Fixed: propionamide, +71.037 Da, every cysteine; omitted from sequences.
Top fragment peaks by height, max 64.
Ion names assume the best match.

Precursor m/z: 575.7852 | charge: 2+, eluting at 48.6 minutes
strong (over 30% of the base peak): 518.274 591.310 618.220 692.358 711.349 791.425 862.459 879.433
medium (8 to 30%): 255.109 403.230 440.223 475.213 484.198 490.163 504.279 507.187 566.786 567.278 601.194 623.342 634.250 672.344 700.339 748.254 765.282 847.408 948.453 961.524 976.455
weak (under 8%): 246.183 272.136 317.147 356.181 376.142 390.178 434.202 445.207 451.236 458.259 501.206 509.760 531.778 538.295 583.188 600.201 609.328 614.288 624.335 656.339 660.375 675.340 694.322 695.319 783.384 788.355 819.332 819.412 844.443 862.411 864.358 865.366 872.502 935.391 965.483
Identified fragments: y3 451.24, y4 614.29, y5 711.35, y5++ 356.18, y7 879.43, y8++ 518.27, b2 272.14, b4 440.22, b6 700.34, b7 847.41, b8 976.46, y3-NH3 434.20, y5-NH3 694.32, y7-NH3 862.41, y8-NH3++ 509.76, b2-NH3 255.11, a6 672.34, a7 819.41, a8 948.45, prec-H2O++ 566.79, prec-NH3++ 567.28
Putative peptide: DRPAPYFER (very strong)
PTMs: none | Chemical formula: C52H75N15O15 | Calculated mass: 1149.5567 Da | Explained intensity: 42% | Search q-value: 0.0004 | Protein match: Band 4.1-like protein 3 (EPB41L3, Q9Y2J2) | Position in protein: 424-432 | Precursor neutral mass: 1149.556 Da | Cleavage: one end was not made by the enzyme | Stretches of unproven order: P3-A4

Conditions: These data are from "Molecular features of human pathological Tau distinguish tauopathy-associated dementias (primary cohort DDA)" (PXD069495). The sample originates from Homo sapiens. Experimental condition: material: cerebral cortex; clinical group: chronic traumatic encephalopathy; extract: sarkosyl-insoluble fraction. Proteins were digested with trypsin. Spectra were acquired on timsTOF Pro.